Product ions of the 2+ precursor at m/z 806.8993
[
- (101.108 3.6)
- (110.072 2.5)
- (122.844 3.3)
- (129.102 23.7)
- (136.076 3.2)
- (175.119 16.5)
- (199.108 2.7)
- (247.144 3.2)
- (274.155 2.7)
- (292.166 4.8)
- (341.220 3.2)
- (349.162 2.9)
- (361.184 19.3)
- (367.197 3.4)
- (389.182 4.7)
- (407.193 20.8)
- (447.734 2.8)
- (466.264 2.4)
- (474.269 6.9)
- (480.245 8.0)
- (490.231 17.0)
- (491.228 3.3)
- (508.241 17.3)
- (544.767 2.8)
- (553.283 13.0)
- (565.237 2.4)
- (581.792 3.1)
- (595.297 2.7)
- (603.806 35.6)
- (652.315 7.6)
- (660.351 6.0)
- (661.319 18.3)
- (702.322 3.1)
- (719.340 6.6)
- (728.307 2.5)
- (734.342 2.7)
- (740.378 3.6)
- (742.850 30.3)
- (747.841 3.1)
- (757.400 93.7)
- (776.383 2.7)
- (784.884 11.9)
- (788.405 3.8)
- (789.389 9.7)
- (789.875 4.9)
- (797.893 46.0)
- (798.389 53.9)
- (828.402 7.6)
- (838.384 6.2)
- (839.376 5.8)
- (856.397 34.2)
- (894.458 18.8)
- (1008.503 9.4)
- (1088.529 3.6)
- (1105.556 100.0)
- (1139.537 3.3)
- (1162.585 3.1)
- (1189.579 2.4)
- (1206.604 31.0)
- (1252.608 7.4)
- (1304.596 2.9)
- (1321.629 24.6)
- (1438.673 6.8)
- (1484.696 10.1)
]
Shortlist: {"KYDTPNHPWIGER": "99%"}
Share of listed intensity explained: 89% | Bond coverage: 11 of 12 | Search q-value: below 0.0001 | Species: Methanococcus maripaludis
Interpreted peaks:
* 101.108 = a_1
* 110.072 = H immonium
* 136.076 = Y immonium
* 175.119 = y_1
* 199.108 = int(TP)
* 274.155 = b_2-H2O
* 292.166 = b_2
* 349.162 = int(PNH)
* 361.184 = y_3
* 389.182 = b_3-H2O
* 407.193 = b_3
* 447.734 = y_7²⁺
* 474.269 = y_4
* 480.245 = a_4
* 490.231 = b_4-H2O
* 508.241 = b_4
* 544.767 = y_9-NH3²⁺
* 553.283 = y_9²⁺
* 595.297 = y_10-NH3²⁺
* 603.806 = y_10²⁺
* 652.315 = y_11-H2O²⁺
* 660.351 = y_5
* 661.319 = y_11²⁺
* 719.340 = b_6
* 734.342 = y_12-NH3²⁺
* 740.378 = y_6-NH3
* 742.850 = y_12²⁺
* 757.400 = y_6
* 797.893 = prec-H2O²⁺
* 798.389 = prec-NH3²⁺
* 828.402 = a_7
* 838.384 = b_7-H2O
* 839.376 = b_7-NH3
* 856.397 = b_7
* 894.458 = y_7
* 1008.503 = y_8
* 1088.529 = y_9-NH3
* 1105.556 = y_9
* 1139.537 = b_9
* 1189.579 = y_10-NH3
* 1206.604 = y_10
* 1252.608 = b_10
* 1304.596 = y_11-NH3
* 1321.629 = y_11
* 1438.673 = b_12
* 1484.696 = y_12

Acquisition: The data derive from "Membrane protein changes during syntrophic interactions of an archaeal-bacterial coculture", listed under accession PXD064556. The study covers Nitratidesulfovibrio vulgaris str. Hildenborough and Methanococcus maripaludis S2. The sample: treatment: monoculture; material: whole cells; medium: CCMA medium, anaerobic, 37 °C; time: stationary phase. Protease used: trypsin. Spectra were acquired by HCD fragmentation; the instrument was Orbitrap Exploris 480.